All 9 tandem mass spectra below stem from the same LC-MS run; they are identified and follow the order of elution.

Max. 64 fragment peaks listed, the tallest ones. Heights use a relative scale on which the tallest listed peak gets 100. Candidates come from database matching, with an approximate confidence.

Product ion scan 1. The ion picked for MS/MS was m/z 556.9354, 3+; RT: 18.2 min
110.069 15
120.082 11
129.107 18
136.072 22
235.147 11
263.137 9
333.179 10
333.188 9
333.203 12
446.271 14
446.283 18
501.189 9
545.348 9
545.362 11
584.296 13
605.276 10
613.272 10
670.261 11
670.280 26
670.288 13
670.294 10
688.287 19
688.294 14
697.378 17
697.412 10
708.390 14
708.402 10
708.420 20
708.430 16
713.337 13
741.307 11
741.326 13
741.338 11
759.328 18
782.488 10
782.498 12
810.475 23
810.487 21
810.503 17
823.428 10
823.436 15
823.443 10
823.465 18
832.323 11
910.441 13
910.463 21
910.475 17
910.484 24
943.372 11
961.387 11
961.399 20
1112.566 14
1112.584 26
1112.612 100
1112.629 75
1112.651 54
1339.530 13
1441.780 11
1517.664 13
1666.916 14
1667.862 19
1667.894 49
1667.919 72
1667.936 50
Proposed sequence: ESREEGASDYVLWK
Chance of being right: 99%
Annotated peaks: [(333.188, "y2"), (446.271, "y3"), (545.348, "y4"), (708.402, "y5"), (823.436, "y6"), (910.463, "y7"), (584.296, "y10^2"), (688.287, "b6"), (759.328, "b7"), (961.387, "b9"), (613.272, "b5-H2O"), (670.280, "b6-H2O"), (741.307, "b7-H2O"), (943.372, "b9-H2O")]

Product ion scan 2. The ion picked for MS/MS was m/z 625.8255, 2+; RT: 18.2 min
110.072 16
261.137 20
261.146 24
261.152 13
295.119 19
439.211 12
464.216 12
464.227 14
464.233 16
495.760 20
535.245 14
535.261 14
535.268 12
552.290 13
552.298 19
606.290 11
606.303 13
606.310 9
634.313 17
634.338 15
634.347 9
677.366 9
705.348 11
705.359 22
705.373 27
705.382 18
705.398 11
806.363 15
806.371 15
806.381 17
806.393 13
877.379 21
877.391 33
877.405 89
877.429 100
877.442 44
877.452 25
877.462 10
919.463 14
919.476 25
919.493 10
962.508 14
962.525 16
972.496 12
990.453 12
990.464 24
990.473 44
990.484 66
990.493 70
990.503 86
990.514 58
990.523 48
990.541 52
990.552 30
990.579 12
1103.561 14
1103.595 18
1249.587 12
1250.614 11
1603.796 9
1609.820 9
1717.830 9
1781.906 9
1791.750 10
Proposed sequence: APGTHAAVGDLLE
Chance of being right: 99%
Annotated peaks: [(261.146, "y2"), (464.227, "b5"), (535.261, "b6"), (606.303, "b7"), (705.373, "b8"), (877.405, "b10"), (439.211, "b10^2"), (990.503, "b11"), (495.760, "b11^2"), (1103.595, "b12"), (552.298, "b12^2"), (972.496, "b11-H2O"), (677.366, "a8"), (962.508, "a11"), (110.072, "imm. H")]

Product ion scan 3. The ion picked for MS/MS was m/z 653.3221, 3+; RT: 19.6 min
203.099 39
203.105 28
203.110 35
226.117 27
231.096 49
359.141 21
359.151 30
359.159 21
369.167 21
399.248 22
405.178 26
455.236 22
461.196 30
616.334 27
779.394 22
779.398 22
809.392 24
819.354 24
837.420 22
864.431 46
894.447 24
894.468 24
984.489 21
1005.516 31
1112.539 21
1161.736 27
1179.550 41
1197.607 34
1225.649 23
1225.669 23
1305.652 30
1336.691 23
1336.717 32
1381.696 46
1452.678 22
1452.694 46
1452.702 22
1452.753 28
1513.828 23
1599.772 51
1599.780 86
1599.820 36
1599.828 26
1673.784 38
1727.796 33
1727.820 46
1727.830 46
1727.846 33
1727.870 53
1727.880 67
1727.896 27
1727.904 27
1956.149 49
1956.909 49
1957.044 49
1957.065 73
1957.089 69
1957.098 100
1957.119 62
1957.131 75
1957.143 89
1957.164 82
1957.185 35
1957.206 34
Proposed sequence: TEQFASMRDLYIKNGQG
Chance of being right: 90%
Annotated peaks: [(616.334, "y6"), (779.398, "y7"), (1381.696, "y12"), (1452.702, "y13"), (1599.780, "y14"), (1727.846, "y15"), (864.431, "y15^2"), (231.096, "b2"), (359.159, "b3"), (1179.550, "b10"), (203.105, "a2")]

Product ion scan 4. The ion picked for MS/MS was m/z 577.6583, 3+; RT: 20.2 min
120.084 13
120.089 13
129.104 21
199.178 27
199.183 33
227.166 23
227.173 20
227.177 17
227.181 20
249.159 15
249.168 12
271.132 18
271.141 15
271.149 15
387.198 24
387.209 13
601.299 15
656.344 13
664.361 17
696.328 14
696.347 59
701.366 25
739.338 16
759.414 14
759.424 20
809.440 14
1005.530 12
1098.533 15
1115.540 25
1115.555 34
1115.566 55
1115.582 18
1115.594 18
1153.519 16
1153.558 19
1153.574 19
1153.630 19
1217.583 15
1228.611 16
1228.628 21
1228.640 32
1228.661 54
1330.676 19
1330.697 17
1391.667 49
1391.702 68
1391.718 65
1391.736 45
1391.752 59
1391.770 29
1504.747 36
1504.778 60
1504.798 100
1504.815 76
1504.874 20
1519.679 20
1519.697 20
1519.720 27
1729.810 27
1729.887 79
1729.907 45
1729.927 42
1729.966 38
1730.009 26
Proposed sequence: LLIYLGSNRASGVPDR
Chance of being right: 90%
Annotated peaks: [(387.198, "y3"), (1115.555, "y11"), (1228.640, "y12"), (1391.702, "y13"), (696.347, "y13^2"), (1504.778, "y14"), (809.440, "y15^2"), (227.177, "b2"), (1098.533, "y11-NH3"), (1228.661, "b12-NH3"), (199.178, "a2")]

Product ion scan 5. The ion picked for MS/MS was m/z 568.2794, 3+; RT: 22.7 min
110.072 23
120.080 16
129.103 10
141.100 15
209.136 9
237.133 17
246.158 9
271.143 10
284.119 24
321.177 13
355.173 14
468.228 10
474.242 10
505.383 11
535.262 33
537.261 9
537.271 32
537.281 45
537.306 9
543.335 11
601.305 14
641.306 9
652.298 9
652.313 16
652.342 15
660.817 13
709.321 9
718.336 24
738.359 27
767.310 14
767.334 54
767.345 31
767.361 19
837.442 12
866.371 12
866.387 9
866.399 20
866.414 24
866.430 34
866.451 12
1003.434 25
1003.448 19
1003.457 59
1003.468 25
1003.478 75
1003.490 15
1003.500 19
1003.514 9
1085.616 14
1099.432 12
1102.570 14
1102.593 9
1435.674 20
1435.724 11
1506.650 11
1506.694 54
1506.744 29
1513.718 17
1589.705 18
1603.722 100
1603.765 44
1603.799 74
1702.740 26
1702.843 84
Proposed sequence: VPADAFVHVDDFGSAR
Chance of being right: 99%
Annotated peaks: [(246.158, "y2"), (537.281, "y5"), (652.298, "y6"), (767.334, "y7"), (866.399, "y8"), (1003.457, "y9"), (1102.570, "y10"), (660.817, "y12^2"), (1435.674, "y13"), (718.336, "y13^2"), (1506.694, "y14"), (1603.765, "y15"), (535.262, "y15^3"), (601.305, "b6"), (837.442, "b8"), (652.313, "y12-NH3^2"), (709.321, "y13-H2O^2"), (1702.843, "prec"), (110.072, "imm. H"), (120.080, "imm. F")]

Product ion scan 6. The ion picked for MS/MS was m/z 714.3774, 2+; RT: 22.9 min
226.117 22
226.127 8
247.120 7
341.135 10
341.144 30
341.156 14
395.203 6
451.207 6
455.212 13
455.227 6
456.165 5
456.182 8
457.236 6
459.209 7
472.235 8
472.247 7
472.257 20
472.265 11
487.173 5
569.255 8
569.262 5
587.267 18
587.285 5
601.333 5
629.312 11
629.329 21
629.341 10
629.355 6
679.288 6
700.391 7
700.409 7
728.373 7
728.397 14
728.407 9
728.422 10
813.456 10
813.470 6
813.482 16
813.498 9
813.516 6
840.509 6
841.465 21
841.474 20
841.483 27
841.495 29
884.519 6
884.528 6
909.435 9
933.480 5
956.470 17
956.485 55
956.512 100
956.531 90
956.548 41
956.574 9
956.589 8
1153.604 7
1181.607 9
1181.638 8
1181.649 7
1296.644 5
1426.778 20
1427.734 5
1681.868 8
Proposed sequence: IRETEVIDPQDL
Chance of being right: 99%
Annotated peaks: [(247.120, "y2"), (472.235, "y4"), (587.267, "y5"), (629.329, "b5"), (728.397, "b6"), (841.474, "b7"), (956.512, "b8"), (1181.607, "b10"), (1296.644, "b11"), (455.212, "y4-NH3"), (569.255, "y5-H2O"), (601.333, "a5"), (700.391, "a6"), (813.482, "a7"), (1427.734, "prec"), (341.144, "internal-DPQ"), (456.165, "internal-DPQD"), (457.236, "internal-EVID"), (459.209, "internal-ETEV")]

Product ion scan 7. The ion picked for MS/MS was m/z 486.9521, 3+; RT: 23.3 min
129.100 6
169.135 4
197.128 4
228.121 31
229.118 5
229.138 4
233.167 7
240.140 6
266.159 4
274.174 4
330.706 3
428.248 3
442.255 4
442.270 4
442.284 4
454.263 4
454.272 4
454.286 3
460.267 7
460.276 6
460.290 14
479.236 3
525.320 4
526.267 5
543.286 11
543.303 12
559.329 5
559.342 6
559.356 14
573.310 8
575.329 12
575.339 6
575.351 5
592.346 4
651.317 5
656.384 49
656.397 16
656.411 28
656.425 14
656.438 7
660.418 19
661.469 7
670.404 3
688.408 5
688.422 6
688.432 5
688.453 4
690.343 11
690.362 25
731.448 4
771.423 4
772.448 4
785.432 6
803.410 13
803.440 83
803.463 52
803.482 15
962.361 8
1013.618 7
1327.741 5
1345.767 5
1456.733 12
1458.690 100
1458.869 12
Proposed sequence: LFRGTLDPVEKAL
Chance of being right: 99%
Annotated peaks: [(460.276, "y4"), (559.342, "y5"), (656.397, "y6"), (771.423, "y7"), (575.329, "b5"), (688.408, "b6"), (803.440, "b7"), (1327.741, "b12"), (442.270, "y4-H2O"), (670.404, "b6-H2O"), (785.432, "b7-H2O"), (233.167, "a2"), (660.418, "a6"), (428.248, "internal-VEKA"), (454.263, "internal-PVEK")]

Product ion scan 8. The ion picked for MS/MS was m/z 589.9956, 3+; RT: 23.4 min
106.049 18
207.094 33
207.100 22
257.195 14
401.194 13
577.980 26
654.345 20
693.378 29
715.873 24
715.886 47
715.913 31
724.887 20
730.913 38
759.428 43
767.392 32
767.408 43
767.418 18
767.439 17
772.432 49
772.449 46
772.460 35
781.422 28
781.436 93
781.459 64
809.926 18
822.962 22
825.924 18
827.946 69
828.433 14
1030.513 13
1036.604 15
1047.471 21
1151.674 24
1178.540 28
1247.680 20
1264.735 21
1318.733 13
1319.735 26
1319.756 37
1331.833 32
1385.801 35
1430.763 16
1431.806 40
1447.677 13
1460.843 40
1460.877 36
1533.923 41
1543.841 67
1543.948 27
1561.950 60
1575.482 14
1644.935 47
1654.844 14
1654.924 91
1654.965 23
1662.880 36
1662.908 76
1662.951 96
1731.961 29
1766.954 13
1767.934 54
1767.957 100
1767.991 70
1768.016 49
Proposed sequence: IPGDLRDLRVEPVTTS
Chance of being right: 99%
Annotated peaks: [(106.049, "y1"), (207.100, "y2"), (1385.801, "y12"), (693.378, "y12^2"), (1654.844, "y15"), (827.946, "y15^2"), (767.408, "b7"), (1036.604, "b9"), (1264.735, "b11"), (1460.843, "b13"), (730.913, "b13^2"), (781.436, "b14^2"), (1662.908, "b15"), (1247.680, "b11-NH3"), (1543.841, "b14-H2O"), (772.432, "b14-H2O^2"), (1644.935, "b15-H2O"), (822.962, "b15-H2O^2"), (1767.957, "prec")]

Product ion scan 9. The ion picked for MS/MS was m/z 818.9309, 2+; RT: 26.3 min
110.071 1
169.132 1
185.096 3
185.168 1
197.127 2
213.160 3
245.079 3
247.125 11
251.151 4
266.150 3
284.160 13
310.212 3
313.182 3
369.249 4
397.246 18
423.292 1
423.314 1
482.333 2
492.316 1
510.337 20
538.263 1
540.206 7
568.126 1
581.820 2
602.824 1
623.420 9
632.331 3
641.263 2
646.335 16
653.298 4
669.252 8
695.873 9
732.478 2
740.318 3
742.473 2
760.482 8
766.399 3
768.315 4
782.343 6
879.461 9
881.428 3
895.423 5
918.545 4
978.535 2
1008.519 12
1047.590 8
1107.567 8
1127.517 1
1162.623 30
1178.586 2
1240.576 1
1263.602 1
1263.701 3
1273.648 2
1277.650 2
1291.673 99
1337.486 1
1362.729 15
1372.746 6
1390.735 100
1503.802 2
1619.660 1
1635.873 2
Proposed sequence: SPVLIIHGTEDEVID
Chance of being right: 99%
Annotated peaks: [(247.125, "y2"), (1127.517, "y10"), (1240.576, "y11"), (185.096, "b2"), (284.160, "b3"), (397.246, "b4"), (510.337, "b5"), (623.420, "b6"), (760.482, "b7"), (918.545, "b9"), (1047.590, "b10"), (1162.623, "b11"), (581.820, "b11^2"), (1291.673, "b12"), (646.335, "b12^2"), (1390.735, "b13"), (695.873, "b13^2"), (1503.802, "b14"), (766.399, "y14-H2O^2"), (266.150, "b3-H2O"), (492.316, "b5-H2O"), (742.473, "b7-H2O"), (1273.648, "b12-H2O"), (1372.746, "b13-H2O"), (369.249, "a4"), (482.333, "a5"), (732.478, "a7"), (1362.729, "a13"), (169.132, "internal-PV-CO"), (185.168, "internal-VL-CO"), (197.127, "internal-PV"), (213.160, "internal-VL"), (245.079, "internal-ED"), (251.151, "internal-IH"), (310.212, "internal-PVL"), (110.071, "imm. H")]

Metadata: The sample was obtained from Homo sapiens. HLA-DQ-bound peptides were purified with an HLA-DQ-specific antibody from 16 HLA-homozygous B lymphoblastoid cell lines covering 14 frequent HLA-DQ molecules. The data were used to train and evaluate a peptide presentation predictor and to test whether trans-only HLA-DQ alpha/beta variants contribute to the HLA-DQ immunopeptidome. Each cell line's eluate was fractionated by reversed-phase HPLC, and each fraction was run separately. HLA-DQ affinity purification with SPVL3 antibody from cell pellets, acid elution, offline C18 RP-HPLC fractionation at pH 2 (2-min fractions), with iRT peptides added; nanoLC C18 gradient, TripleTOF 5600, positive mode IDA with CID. The samples were not digested with a protease. Instrument | TripleTOF 5600.